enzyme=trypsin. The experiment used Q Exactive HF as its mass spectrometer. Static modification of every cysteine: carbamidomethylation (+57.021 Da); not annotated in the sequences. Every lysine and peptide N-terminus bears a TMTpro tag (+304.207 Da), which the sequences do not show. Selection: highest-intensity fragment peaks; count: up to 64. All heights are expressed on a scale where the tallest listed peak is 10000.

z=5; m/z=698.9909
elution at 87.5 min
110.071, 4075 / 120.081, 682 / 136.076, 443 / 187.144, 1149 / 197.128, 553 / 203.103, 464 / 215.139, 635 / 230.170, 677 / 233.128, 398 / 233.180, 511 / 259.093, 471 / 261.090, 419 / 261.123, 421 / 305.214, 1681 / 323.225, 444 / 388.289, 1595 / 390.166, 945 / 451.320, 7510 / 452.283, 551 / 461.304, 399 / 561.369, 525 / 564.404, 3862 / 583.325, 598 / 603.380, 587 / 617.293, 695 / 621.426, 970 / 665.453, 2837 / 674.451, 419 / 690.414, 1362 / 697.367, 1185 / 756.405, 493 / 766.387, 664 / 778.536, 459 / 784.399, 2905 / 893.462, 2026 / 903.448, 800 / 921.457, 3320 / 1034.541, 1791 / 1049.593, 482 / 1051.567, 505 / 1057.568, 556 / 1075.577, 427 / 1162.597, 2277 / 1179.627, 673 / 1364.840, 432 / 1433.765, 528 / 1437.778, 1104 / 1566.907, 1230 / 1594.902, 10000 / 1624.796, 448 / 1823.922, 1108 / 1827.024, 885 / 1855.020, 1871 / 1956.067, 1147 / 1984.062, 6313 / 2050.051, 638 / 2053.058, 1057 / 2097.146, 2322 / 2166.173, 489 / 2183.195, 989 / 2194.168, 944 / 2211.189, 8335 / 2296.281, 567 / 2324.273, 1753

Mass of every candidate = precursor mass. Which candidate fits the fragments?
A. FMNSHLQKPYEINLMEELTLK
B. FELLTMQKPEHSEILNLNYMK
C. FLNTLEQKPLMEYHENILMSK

A - FMNSHLQKPYEINLMEELTLK. Compare the matched b and y ions: 17 for A, 3 for B and 3 for C.

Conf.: 0.99
Matched peaks:
- 110.071: H immonium
- 120.081: F immonium
- 136.076: Y immonium
- 187.144: internal LT-CO
- 197.128: internal LT-H2O
- 215.139: internal LT
- 233.128: internal PY-CO
- 259.093: internal EE
- 261.090: internal ME
- 261.123: internal PY
- 305.214: whole tag
- 390.166: internal PYE
- 451.320: y1
- 452.283: b1
- 561.369: internal QK
- 564.404: y2
- 583.325: b2
- 617.293: internal PYEIN
- 665.453: y3
- 674.451: internal LQK
- 697.367: b3
- 756.405: a4
- 766.387: b4-H2O
- 778.536: y4
- 784.399: b4
- 893.462: a5
- 903.448: b5-H2O
- 921.457: b5
- 1034.541: b6
- 1162.597: b7
- 1566.907: a8
- 1594.902: b8
- 1827.024: a10
- 1855.020: b10
- 1956.067: a11
- 1984.062: b11
- 2097.146: b12
- 2183.195: a13
- 2194.168: b13-NH3
- 2211.189: b13
- 2296.281: a14
- 2324.273: b14